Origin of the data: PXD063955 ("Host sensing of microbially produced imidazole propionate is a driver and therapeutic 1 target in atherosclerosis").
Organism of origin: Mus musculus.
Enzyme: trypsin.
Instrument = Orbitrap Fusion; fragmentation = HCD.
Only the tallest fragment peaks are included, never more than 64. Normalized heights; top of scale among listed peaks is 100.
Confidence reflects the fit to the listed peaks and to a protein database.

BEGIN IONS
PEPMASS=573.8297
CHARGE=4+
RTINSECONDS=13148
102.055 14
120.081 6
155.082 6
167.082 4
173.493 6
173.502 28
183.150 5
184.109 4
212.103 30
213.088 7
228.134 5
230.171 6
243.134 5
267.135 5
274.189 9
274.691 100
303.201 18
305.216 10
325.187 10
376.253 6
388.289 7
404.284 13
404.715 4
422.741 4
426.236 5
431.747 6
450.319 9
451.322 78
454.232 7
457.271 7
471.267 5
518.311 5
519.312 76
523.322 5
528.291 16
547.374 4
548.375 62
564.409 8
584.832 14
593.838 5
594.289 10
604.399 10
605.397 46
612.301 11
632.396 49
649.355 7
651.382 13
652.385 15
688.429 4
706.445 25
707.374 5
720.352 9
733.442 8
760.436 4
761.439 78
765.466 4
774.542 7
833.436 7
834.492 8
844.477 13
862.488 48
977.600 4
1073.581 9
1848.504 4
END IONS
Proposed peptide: (tmtpro)-VDIETPNLEGTLTGPK(tmtpro) [0.99]
Molecular formula: C89[13C]14H172N20[15N]4O33
Monoisotopic mass: 2291.2870 Da
Mass error: +1.2 ppm
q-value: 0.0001
From protein: AHNAK nucleoprotein (Ahnak, E9Q616)
Taxon: Mus musculus
Peak identities: immonium E (102.055), GP internal (155.082), PN-28 internal (184.109), PN internal (212.103), NL internal (228.134), IE internal (243.134), y2^2 (274.691), y3^2 (303.201), cleaved tag (305.216), PNL internal (325.187), b1 (404.284), TPNL internal (426.236), y1 (451.322), PNLE internal (454.232), b2 (519.312), y2 (548.375), a3 (604.399), y3 (605.397), PNLEGT internal (612.301), b3 (632.396), y4-18 (688.429), y4 (706.445), a4 (733.442), b4 (761.439), a5 (834.492), b5-18 (844.477), b5 (862.488), y7 (977.600), b7 (1073.581)